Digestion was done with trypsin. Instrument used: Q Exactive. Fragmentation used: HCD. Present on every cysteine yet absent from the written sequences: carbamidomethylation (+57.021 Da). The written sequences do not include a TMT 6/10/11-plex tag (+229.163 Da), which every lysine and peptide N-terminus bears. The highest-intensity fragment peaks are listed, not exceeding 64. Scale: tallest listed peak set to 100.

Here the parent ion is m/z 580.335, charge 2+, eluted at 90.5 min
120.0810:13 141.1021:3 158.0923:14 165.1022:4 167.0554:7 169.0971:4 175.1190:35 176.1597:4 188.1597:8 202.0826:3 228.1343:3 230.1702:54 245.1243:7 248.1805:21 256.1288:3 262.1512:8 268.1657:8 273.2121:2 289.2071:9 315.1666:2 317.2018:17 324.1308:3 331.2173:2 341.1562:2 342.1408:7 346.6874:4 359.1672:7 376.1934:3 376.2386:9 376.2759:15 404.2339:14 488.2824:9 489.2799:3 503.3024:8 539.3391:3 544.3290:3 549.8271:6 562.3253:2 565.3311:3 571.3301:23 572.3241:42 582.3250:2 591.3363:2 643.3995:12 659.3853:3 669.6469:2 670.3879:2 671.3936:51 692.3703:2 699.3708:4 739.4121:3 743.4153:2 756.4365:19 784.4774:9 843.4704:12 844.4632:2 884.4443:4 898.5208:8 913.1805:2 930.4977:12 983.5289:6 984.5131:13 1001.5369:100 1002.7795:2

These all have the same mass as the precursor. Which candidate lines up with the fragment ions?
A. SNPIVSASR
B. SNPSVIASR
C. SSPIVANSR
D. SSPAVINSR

Which one? D, SSPAVINSR. How many b and y ions does each candidate match? 5 for A, 5 for B, 10 for C and 13 for D.

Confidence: 99%
Fragment annotation: 175.1190 [y(1) +R], 262.1512 [y(2) +S], 376.1934 [y(3) +N], 489.2799 [y(4) +I], 659.3853 [y(6) +AV], 756.4365 [y(7) +P], 843.4704 [y(8) +S], 317.2018 [b(1) +S], 404.2339 [b(2) +S], 572.3241 [b(4) +PA], 671.3936 [b(5) +V], 784.4774 [b(6) +I], 898.5208 [b(7) +N], 158.0923 [y(1)-17], 245.1243 [y(2)-17], 359.1672 [y(3)-17], 739.4121 [y(7)-17], 289.2071 [a(1)], 376.2386 [a(2)], 544.3290 [a(4)], 643.3995 [a(5)], 571.3301 [parent-18^2], 141.1021 [internal PA-28], 169.0971 [internal PA], 202.0826 [internal NS], 228.1343 [internal IN], 256.1288 [internal SPA], 268.1657 [internal PAV], 315.1666 [internal INS], 582.3250 [internal PAVINS], 230.1702 [whole tag]